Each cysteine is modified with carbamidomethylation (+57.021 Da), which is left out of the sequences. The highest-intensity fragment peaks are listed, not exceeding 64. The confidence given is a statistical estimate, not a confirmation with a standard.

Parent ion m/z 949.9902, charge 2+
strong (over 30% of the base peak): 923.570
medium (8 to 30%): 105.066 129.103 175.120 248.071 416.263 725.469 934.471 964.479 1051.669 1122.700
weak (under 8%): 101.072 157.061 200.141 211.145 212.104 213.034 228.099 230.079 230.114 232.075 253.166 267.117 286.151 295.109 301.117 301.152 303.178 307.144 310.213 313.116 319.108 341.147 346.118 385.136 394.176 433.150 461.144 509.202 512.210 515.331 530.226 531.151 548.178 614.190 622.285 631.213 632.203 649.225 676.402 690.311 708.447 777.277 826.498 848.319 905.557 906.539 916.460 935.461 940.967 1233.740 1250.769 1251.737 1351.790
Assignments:
- immonium Q, 101.07
- y1, 175.12
- int(AK), 200.14
- int(PL), 211.15
- int(TQ-H2O), 212.10
- int(ND), 230.08
- int(TQ), 230.11
- int(CA), 232.08
- b2, 248.07
- y2-NH3, 286.15
- int(AND), 301.12
- int(TQA), 301.15
- y2, 303.18
- int(PLV), 310.21
- b3, 319.11
- int(CAN), 346.12
- y3, 416.26
- b4, 433.15
- int(CAND), 461.14
- y4, 515.33
- b5-NH3, 531.15
- b5, 548.18
- b6-H2O, 631.21
- b6-NH3, 632.20
- b6, 649.23
- y12²⁺, 676.40
- y6-NH3, 708.45
- y6, 725.47
- b7, 777.28
- b8, 848.32
- y8-H2O, 905.56
- y8-NH3, 906.54
- y8, 923.57
- y9, 1051.67
- y10, 1122.70
- y11-NH3, 1233.74
- y11, 1250.77
Peptide candidates:
* SCANDTQAKPTPLVLQR (0.99)
PTMs: only the fixed ones
Chemical formula: C79H135N25O27S
Calculated monoisotopic mass: 1897.9680 Da
Share of listed intensity explained: 70%
Bond coverage: 13 of 16
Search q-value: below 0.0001
Organism: Neurospora crassa

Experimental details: Sample from Neurospora crassa. Sample conditions: strain: FGSC 2489; genotype: wild type; medium: Vogel's salts, pre-grown on 2% sucrose; treatment: D-xylose; dose: 2 mM; time: 2 minute. Protease for the digest: trypsin. Data acquired on Q Exactive.